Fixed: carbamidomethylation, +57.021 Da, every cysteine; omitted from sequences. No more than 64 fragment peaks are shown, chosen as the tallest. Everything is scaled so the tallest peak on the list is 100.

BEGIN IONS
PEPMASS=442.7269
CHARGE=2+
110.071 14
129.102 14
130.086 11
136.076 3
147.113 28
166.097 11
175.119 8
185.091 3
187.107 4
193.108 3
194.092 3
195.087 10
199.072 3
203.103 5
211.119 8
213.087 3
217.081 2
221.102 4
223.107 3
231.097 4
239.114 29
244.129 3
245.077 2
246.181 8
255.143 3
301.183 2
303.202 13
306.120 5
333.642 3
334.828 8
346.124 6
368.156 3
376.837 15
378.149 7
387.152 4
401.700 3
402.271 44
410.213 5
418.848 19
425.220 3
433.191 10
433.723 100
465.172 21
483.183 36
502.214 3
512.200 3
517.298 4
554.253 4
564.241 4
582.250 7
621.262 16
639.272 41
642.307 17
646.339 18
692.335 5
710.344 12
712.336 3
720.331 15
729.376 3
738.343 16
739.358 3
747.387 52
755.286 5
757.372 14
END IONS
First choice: HTEDVGVK, probability 99%
Modified residues: none
Chemical formula: C37H61N11O14
Calculated mass: 883.4399 Da
Mass error: -0.8 ppm
Cleavages seen: 7 of 7
Species: Mytilus galloprovincialis
Stretches of unproven order: none
Explained peaks: y1 at 147.113, y2 at 246.181, y3 at 303.202, y4 at 402.271, y5 at 517.298, y6 at 646.339, y7 at 747.387, b2 at 239.114, b3 at 368.156, b4 at 483.183, b5 at 582.250, b6 at 639.272, b7 at 738.343, y1-H2O at 129.102, y1-NH3 at 130.086, y7-H2O at 729.376, b2-H2O at 221.102, b4-H2O at 465.172, b5-H2O at 564.241, b6-H2O at 621.262, b7-H2O at 720.331, a2 at 211.119, a5 at 554.253, a7 at 710.344, precursor-H2O²⁺ at 433.723, int. TE-CO at 203.103, int. TE-H2O at 213.087, int. ED-CO at 217.081, int. TE at 231.097, int. ED at 245.077, int. TED at 346.124, imm H at 110.071

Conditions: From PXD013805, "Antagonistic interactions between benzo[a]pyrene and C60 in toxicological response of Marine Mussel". The sample material stems from Mytilus galloprovincialis. Digestion protease: trypsin. Instrument = LTQ Orbitrap Velos.